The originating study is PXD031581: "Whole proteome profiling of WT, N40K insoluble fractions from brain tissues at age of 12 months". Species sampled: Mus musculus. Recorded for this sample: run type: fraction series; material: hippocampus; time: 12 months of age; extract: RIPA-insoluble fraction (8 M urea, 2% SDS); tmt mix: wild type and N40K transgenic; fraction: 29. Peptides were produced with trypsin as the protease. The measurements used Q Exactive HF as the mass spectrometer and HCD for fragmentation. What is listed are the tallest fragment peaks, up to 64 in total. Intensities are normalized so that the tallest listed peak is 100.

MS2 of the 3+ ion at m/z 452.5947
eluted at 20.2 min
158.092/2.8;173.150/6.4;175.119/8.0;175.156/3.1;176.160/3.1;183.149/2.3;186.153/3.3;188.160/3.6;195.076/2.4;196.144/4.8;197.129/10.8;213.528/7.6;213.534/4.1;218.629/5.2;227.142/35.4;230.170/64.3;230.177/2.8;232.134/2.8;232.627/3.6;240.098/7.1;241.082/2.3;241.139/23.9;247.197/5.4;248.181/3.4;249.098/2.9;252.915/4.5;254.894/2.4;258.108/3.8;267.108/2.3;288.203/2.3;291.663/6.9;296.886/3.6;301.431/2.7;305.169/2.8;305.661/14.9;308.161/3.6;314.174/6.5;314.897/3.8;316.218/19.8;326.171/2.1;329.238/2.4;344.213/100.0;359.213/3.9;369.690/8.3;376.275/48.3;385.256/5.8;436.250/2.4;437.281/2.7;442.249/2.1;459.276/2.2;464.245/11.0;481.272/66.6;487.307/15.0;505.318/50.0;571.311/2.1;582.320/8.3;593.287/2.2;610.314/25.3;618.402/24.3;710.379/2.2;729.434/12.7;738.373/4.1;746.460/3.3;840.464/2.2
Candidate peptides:
* (tmt)-NHEQLEK(tmt) - 0.99
PTMs: a TMT 6/10/11-plex tag on the N-terminus and a TMT 6/10/11-plex tag on K7
Chemical formula: C53[13C]8H100N14[15N]2O18
Theoretical neutral mass: 1354.7611 Da
Order taken from the database: none
Annotated peaks: intact tag at 230.170 | b2-H2O²⁺ at 232.134 | b2-NH3²⁺ at 232.627 | EQ-H2O internal at 240.098 | b2²⁺ at 241.139 | HE-H2O internal at 249.098 | EQ internal at 258.108 | HE internal at 267.108 | b3²⁺ at 305.661 | a1 at 316.218 | b1 at 344.213 | b4²⁺ at 369.690 | y1 at 376.275 | b2-NH3 at 464.245 | b2 at 481.272 | y2-H2O at 487.307 | y2 at 505.318 | a3 at 582.320 | b3-NH3 at 593.287 | b3 at 610.314 | y3 at 618.402 | a4 at 710.379 | y4-NH3 at 729.434 | b4 at 738.373 | y4 at 746.460